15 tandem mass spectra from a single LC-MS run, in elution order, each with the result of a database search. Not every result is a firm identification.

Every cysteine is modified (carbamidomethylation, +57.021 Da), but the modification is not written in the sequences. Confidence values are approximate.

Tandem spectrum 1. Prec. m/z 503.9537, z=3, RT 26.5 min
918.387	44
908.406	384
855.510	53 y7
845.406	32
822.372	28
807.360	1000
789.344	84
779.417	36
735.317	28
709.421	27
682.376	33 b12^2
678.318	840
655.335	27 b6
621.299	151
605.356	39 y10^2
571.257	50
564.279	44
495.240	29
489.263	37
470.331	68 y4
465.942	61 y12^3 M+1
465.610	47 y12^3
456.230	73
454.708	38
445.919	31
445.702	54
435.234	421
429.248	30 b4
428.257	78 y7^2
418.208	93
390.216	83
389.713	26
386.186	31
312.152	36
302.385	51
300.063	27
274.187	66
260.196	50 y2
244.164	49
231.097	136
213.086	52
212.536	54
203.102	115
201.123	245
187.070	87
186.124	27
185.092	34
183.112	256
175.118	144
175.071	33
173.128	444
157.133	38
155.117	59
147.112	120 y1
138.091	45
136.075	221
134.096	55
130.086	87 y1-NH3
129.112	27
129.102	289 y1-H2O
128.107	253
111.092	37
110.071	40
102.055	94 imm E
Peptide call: DGKKPEPCKPILK
Match confidence: strong, 90%
Alternative assignments: none found
Formula: C67H116N18O19S
Monoisotopic mass: 1508.8385 Da
Explained intensity: 15%
Bonds covered: 7 of 12

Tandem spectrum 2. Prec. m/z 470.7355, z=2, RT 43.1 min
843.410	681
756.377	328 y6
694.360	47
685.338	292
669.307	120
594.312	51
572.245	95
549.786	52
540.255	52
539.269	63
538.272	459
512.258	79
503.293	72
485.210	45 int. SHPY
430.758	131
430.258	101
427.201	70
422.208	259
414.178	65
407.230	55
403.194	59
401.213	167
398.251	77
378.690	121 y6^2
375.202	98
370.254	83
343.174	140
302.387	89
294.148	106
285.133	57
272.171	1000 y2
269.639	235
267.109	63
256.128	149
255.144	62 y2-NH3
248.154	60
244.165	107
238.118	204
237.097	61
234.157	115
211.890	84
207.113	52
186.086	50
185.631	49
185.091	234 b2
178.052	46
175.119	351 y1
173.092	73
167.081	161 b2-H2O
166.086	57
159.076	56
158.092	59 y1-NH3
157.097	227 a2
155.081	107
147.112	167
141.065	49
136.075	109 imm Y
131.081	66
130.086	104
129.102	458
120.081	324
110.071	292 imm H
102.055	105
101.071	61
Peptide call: SPSHPYPR
Match confidence: moderate, 80%
Alternative assignments: PSLMFM[+15.9949]AK, very weak, 5%

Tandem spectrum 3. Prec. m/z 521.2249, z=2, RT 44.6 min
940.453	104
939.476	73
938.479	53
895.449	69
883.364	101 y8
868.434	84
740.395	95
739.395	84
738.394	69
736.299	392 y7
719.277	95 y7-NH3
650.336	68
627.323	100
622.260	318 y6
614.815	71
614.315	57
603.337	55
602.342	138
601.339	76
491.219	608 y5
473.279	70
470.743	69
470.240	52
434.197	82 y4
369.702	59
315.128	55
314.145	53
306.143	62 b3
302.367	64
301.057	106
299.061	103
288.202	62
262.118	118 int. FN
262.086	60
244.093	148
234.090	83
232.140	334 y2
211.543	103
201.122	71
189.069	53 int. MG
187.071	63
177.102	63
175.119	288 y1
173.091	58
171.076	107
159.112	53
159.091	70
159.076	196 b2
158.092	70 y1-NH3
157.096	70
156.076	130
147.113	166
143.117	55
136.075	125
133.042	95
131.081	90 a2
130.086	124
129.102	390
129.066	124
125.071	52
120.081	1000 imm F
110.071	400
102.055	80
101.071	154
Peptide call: TGFNMGSDGR
Match confidence: very strong, 99%
Alternative assignments: none found
Formula: C41H64N14O16S
Monoisotopic mass: 1040.4345 Da
Explained intensity: 45%
Bonds covered: 7 of 9

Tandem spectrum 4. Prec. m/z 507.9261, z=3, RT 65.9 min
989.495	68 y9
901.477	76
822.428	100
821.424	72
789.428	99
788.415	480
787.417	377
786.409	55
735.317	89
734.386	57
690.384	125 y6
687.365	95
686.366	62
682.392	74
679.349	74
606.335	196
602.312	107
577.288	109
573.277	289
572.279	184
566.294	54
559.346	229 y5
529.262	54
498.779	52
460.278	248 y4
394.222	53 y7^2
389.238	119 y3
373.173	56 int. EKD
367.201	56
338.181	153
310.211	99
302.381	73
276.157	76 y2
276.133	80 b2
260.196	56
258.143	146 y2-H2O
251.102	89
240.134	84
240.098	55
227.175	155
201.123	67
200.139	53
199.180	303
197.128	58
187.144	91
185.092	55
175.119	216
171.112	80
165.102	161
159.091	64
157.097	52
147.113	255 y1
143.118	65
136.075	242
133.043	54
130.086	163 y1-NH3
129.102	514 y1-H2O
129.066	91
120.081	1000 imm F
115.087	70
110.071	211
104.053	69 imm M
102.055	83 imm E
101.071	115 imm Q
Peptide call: FQEKDSPMVALEK
Match confidence: very strong, 99%
Alternative assignments: none found
Formula: C67H108N16O22S
Monoisotopic mass: 1520.7545 Da
Explained intensity: 38%
Bonds covered: 9 of 12

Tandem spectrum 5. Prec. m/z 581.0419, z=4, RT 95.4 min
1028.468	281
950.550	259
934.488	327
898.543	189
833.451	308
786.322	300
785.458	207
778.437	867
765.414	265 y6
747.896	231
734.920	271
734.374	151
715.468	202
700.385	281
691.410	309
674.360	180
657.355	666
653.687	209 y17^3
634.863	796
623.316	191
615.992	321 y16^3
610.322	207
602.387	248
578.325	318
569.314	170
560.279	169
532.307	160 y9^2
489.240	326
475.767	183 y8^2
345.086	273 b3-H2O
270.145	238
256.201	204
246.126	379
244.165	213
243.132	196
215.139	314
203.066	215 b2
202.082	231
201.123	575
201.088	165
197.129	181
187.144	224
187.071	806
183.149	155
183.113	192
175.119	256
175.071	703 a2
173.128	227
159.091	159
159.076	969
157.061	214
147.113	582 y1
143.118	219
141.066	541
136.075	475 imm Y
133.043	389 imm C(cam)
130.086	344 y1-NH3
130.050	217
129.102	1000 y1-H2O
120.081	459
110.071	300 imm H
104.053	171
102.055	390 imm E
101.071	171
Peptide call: DSCISNHTTIEIGKDLNYLK
Match confidence: strong, 90%
Alternative assignments: none found
Formula: C99H161N27O35S
Monoisotopic mass: 2320.1369 Da
Explained intensity: 28%
Bonds covered: 7 of 19

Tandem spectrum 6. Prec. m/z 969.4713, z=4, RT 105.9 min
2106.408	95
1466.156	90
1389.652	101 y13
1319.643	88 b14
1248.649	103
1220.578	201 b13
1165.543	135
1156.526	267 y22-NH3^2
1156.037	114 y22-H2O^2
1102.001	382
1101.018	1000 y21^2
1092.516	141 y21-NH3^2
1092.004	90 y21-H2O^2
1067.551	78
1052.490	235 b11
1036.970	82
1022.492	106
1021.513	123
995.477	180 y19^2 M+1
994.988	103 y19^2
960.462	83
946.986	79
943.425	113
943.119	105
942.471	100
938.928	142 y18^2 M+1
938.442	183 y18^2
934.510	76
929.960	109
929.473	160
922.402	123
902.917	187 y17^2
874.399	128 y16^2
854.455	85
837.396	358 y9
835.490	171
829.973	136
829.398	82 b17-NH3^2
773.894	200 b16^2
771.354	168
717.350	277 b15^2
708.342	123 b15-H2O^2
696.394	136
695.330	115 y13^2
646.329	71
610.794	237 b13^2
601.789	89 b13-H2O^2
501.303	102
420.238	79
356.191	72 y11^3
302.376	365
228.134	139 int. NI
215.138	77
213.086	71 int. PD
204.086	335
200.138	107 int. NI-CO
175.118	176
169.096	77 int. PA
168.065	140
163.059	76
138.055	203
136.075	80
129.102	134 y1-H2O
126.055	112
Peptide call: SPSPTVHASSTPAVNIQPDIAGGWDWHTKPGGFGMGSK
Match confidence: strong, 90%
Alternative assignments: none found
Formula: C172H256N48O53S
Monoisotopic mass: 3873.8533 Da
Explained intensity: 53%
Bonds covered: 13 of 37

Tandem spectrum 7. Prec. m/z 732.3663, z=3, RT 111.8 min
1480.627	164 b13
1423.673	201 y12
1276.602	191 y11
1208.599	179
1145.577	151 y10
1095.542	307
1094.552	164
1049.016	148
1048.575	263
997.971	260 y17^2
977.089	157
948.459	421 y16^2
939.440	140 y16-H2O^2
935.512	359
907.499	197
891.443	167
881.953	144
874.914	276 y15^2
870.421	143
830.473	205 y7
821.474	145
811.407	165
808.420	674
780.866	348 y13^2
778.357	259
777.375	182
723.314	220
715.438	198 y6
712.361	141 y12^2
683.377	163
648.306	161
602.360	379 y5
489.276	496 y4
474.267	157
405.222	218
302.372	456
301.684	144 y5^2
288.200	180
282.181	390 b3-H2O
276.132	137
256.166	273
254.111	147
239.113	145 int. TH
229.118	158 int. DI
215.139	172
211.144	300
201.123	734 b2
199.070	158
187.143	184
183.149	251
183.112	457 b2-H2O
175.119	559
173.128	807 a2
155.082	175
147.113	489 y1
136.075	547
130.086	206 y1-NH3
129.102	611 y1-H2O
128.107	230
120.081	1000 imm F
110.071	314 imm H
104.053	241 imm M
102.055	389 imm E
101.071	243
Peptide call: VTVFSTHFMDEADILADRK
Match confidence: very strong, 99%
Alternative assignments: none found
Formula: C97H151N25O31S
Monoisotopic mass: 2194.0729 Da
Explained intensity: 53%
Bonds covered: 12 of 18

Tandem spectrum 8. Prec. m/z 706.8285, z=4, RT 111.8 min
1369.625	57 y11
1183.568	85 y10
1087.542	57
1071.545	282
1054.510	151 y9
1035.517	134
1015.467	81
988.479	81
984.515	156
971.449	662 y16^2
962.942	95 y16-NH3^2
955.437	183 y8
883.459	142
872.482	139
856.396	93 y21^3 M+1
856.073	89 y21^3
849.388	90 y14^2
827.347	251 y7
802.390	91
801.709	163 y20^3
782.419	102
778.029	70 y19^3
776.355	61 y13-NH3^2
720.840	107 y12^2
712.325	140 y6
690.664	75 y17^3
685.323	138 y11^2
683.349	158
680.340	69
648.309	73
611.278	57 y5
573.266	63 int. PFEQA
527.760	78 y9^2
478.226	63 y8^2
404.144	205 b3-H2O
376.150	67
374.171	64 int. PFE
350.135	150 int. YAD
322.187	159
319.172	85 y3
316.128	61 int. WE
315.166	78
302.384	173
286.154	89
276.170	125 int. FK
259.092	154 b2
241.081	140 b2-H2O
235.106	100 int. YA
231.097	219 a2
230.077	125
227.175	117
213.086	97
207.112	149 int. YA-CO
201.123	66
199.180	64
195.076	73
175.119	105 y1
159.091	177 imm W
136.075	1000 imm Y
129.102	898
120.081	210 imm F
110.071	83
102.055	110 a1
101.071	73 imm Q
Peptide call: EEYADFKPFEQAWEVKDTYEGSR
Match confidence: strong, 90%
Alternative assignments: none found
Formula: C128H178N30O43
Monoisotopic mass: 2823.2664 Da
Explained intensity: 62%
Bonds covered: 16 of 22
Probable second peptide in the scan: GGDLSTTVFVDFR (2+), giving 230.08: b3 | 322.19: y2 | 683.35: y5 | 782.42: y6 | 883.46: y7 | 984.52: y8 | 1071.55: y9

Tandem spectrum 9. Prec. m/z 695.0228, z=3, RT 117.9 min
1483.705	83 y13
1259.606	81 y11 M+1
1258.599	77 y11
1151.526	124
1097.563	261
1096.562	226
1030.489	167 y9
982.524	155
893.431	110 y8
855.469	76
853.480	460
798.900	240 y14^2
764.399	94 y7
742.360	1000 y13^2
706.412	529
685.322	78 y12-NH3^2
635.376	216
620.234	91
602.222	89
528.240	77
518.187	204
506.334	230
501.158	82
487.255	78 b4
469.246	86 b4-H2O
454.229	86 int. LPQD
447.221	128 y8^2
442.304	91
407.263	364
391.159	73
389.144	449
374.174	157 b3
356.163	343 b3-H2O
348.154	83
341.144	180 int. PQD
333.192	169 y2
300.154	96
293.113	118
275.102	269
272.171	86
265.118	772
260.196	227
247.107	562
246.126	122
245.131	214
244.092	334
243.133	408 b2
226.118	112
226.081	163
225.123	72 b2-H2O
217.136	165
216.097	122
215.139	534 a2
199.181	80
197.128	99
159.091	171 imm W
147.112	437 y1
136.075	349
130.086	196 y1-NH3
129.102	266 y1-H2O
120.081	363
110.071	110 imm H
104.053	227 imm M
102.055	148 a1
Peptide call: ELMLLPQDLHESSSGLWK
Match confidence: very strong, 99%
Alternative assignments: none found
Formula: C93H147N23O29S
Monoisotopic mass: 2082.0456 Da
Explained intensity: 41%
Bonds covered: 10 of 17
Probable second peptide in the scan: EYNEFAEVFLK (2+), giving 260.20: y2 | 293.11: b2 | 407.26: y3 | 506.33: y4 | 635.38: y5 | 706.41: y6 | 853.48: y7 | 982.52: y8 | 1096.56: y9

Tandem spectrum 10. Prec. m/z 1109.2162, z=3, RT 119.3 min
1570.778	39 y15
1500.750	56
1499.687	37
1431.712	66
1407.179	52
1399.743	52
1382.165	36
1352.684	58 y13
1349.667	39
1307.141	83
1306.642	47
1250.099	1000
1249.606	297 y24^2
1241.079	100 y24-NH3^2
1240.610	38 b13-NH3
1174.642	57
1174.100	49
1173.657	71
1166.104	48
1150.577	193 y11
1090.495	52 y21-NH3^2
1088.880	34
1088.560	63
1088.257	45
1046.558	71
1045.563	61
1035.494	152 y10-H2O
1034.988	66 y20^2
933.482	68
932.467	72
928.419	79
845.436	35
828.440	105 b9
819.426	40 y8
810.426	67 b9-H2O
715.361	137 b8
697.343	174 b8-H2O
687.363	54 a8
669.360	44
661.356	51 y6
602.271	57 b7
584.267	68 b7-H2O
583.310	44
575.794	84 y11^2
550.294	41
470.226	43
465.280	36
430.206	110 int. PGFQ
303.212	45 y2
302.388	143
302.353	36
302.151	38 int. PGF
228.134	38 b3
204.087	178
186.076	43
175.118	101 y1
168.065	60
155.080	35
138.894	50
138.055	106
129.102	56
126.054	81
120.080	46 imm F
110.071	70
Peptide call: LGGSAESLIPGFQPTQGDAFTTPSFSAGTAEKR
Match confidence: strong, 90%
Alternative assignments: none found
Formula: C146H225N39O50
Monoisotopic mass: 3324.6262 Da
Explained intensity: 40%
Bonds covered: 12 of 32

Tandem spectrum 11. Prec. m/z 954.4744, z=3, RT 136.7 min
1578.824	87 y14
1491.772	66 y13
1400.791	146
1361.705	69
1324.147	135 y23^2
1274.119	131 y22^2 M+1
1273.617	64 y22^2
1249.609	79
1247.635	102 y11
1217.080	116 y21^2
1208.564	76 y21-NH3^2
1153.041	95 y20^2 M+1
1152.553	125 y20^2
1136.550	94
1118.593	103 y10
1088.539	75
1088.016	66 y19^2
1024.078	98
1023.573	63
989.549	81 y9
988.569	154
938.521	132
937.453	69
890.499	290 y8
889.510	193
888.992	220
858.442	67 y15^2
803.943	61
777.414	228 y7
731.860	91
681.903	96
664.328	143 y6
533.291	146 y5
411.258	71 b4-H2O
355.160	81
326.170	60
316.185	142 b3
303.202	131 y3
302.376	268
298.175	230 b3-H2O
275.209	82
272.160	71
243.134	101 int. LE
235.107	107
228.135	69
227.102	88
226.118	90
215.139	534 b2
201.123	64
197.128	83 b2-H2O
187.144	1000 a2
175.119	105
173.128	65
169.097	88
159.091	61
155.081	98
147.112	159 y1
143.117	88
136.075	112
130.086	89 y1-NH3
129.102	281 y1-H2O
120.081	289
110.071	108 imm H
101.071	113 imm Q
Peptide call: TLTLEETTEQHSMLEEVILMTEGVK
Match confidence: very strong, 99%
Alternative assignments: none found
Formula: C122H205N29O45S2
Monoisotopic mass: 2860.4086 Da
Explained intensity: 59%
Bonds covered: 17 of 24

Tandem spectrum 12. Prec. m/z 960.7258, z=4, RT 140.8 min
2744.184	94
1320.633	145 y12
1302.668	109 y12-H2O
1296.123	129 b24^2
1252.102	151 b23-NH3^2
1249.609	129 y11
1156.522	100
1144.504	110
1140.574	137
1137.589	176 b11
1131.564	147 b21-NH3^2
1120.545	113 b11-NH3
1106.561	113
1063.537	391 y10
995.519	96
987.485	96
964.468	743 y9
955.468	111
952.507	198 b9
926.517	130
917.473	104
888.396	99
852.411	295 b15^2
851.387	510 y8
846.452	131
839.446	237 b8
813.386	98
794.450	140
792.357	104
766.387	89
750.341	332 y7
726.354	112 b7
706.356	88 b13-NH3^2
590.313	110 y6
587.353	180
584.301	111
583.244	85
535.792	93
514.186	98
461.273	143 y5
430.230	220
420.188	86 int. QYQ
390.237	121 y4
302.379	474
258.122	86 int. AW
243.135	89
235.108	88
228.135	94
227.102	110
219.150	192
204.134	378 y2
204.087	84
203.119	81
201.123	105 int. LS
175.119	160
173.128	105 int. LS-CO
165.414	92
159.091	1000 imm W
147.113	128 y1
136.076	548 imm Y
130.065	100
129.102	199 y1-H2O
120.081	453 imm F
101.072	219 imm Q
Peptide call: LGSHLSMLLGQYQQFQSSADSLQAWVLTCEASVGK
Match confidence: strong, 90%
Alternative assignments: none found
Formula: C168H263N45O54S2
Monoisotopic mass: 3838.8658 Da
Explained intensity: 65%
Bonds covered: 16 of 34

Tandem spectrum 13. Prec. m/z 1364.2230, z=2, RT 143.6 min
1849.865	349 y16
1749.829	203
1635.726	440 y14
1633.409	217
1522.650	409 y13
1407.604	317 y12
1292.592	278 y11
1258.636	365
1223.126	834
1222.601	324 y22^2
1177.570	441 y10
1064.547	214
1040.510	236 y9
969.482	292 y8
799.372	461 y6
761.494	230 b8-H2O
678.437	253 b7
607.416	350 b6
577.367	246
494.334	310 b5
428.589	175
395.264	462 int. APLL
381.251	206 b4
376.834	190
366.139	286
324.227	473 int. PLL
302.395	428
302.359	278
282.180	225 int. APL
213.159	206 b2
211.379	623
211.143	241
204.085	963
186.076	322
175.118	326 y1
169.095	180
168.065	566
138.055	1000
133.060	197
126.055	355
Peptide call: LVAPLLATVTILDDDHAGIFSFQDR
Match confidence: very strong, 99%
Alternative assignments: none found
Formula: C124H195N31O38
Monoisotopic mass: 2726.4279 Da
Explained intensity: 46%
Bonds covered: 16 of 24

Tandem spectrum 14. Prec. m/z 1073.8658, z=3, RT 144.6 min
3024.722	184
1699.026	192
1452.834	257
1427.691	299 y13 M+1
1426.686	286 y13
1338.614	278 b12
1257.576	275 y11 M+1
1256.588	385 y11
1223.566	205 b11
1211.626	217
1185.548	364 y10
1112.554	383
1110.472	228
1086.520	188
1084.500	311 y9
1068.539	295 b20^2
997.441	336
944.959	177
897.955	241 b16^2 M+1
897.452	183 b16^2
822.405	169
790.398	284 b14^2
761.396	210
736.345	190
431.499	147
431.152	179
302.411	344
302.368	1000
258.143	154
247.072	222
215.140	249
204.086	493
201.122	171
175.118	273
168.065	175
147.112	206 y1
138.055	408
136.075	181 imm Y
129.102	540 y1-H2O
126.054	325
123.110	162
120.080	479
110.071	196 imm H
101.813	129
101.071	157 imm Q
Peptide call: SADLEHDQTLLDKLVDGLATSWVNSSNYK
Match confidence: strong, 90%
Alternative assignments: none found
Formula: C140H219N37O50
Monoisotopic mass: 3218.5732 Da
Explained intensity: 38%
Bonds covered: 8 of 28

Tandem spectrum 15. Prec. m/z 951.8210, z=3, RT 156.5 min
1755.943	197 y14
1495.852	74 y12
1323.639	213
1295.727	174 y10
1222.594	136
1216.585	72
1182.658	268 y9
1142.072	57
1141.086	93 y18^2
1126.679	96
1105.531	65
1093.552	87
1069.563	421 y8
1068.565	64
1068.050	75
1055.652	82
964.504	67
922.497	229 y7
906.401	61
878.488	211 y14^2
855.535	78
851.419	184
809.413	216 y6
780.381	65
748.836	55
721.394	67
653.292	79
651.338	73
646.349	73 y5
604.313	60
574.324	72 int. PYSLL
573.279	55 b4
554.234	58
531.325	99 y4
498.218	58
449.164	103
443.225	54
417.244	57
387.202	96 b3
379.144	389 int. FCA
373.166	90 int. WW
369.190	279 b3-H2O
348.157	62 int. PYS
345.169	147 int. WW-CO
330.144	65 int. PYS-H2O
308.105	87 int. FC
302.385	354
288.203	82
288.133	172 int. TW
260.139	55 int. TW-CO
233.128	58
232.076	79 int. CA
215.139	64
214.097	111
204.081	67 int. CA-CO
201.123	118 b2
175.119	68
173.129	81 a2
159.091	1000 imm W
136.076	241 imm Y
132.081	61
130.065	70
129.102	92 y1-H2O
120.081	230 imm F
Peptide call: VTWWFCAFPYSLLIFIYDEVRK
Match confidence: very strong, 99%
Alternative assignments: none found
Formula: C142H197N29O32S
Monoisotopic mass: 2852.4400 Da
Explained intensity: 65%
Bonds covered: 12 of 21

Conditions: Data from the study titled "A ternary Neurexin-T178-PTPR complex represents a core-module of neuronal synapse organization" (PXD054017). Species in the dataset: Mus musculus and Rattus norvegicus. Recorded for this sample: material: brain membrane fraction; treatment: none (input membranes); method: Q Exactive HF-X, HCD top25. The peptides come from proteins digested with trypsin. How were the ions fragmented? By HCD.